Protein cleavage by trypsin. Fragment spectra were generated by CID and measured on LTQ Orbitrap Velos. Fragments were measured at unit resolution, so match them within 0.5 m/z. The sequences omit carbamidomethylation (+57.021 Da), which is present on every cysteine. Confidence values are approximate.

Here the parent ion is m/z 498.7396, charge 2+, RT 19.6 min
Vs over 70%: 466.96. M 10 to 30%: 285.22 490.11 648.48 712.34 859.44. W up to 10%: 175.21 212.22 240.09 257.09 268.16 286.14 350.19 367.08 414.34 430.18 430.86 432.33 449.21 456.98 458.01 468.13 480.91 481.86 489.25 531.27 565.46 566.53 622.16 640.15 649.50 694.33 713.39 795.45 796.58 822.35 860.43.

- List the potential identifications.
  HFM[Oxidation]VYQR [0.99]

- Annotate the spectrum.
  [(712.34, "y5"), (285.22, "b2 or y2-H2O"), (859.44, "y6"), (713.39, "y5 iso1"), (257.09, "a2"), (565.46, "y4"), (860.43, "y6 iso1"), (430.18, "y6++"), (822.35, "b6"), (531.27, "b4"), (566.53, "y4 iso1")]

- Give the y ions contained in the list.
  y4, y5 and y6.